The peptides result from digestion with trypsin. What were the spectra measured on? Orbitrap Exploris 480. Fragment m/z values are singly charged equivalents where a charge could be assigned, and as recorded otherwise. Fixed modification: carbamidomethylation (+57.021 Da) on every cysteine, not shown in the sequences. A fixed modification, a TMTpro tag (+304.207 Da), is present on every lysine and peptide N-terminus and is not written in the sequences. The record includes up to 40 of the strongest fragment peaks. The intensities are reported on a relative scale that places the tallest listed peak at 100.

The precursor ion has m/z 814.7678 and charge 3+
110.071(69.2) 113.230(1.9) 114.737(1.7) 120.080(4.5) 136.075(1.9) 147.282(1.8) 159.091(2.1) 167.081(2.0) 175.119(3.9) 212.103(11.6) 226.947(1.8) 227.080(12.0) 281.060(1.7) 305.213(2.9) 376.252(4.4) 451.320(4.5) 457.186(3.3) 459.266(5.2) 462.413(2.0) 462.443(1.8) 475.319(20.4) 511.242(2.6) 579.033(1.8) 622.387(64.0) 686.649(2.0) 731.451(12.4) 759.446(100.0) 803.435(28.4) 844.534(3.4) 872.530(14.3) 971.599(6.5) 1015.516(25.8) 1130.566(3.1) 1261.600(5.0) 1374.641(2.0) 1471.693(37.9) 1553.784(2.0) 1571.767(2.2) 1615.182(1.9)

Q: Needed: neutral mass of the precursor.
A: Result 2441.282 Da; calc: (m/z − 1.00728) × 3.

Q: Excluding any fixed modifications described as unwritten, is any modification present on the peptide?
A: Negative.

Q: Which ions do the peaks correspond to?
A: 175.12 is y1 +R, 459.27 is y4 +GNL, 803.44 is y8, 1015.52 is y10 +PD, 1374.64 is y13 +NMN, 1471.69 is y14 +P, 376.25 is b1 +A, 475.32 is b2 +V, 622.39 is b3 +F, 759.45 is b4 +H, 872.53 is b5 +I, 971.60 is b6 +V, 731.45 is a4, 844.53 is a5, 212.10 is int PN, 457.19 is int PNMN, 110.07 is Imm-H, 120.08 is Imm-F, 305.21 is whole tag

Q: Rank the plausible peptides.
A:
  AVFHIVPNMNPDGSSLGNLR (99%)

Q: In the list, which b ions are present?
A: b1, b2, b3, b4, b5 and b6.

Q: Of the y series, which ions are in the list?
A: y1, y4, y8, y10, y13 and y14.

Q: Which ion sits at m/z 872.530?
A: m/z 872.530: b5, the first 5 residues (AVFHI), charge 1+.